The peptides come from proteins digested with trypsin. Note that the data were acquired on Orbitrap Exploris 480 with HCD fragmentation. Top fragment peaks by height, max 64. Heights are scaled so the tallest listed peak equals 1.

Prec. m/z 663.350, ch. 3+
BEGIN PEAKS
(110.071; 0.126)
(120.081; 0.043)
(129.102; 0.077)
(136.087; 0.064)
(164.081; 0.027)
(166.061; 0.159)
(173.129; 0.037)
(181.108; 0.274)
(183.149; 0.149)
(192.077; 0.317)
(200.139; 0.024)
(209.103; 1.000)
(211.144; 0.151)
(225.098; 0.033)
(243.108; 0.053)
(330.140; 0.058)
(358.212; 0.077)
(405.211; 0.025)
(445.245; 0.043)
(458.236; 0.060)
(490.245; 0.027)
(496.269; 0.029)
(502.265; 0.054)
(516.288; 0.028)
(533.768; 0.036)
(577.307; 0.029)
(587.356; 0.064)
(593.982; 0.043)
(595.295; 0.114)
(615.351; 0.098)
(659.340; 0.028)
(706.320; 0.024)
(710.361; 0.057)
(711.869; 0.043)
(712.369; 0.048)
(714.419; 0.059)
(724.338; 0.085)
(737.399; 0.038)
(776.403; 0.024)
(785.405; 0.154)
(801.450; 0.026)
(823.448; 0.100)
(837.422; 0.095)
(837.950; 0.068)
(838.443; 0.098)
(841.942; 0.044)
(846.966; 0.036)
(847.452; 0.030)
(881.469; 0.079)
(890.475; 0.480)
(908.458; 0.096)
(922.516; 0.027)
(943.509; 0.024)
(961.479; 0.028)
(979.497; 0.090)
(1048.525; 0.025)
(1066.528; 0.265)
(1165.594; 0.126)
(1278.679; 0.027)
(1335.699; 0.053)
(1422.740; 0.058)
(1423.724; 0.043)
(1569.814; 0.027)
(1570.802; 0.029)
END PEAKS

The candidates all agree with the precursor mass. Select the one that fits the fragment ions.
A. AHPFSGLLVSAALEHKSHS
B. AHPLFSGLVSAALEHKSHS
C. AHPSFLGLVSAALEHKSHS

B

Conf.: 0.99
Peak labels:
imm(H)	110.071
imm(F)	120.081
a2	181.108
internal PL-CO	183.149
b2	209.103
internal PL	211.144
y2-H2O	225.098
y2	243.108
y3	330.140
internal PLF	358.212
internal LFSG	405.211
internal PLFS	445.245
y4	458.236
b10-H2O++	496.269
internal PLFSG	502.265
y10++	533.768
y17+++	593.982
y5	595.295
internal PLFSGL	615.351
y6-H2O	706.320
b7	710.361
y14++	711.869
y14++ isotope	712.369
y6	724.338
y15-H2O++	776.403
y15++	785.405
b8	823.448
y7	837.422
y16++	841.942
y17-H2O++	881.469
y17++	890.475
y8	908.458
b9	922.516
y9-H2O	961.479
y9	979.497
y10-H2O	1048.525
y10	1066.528
y11	1165.594
y12	1278.679
y13	1335.699
y14	1422.740
y15	1569.814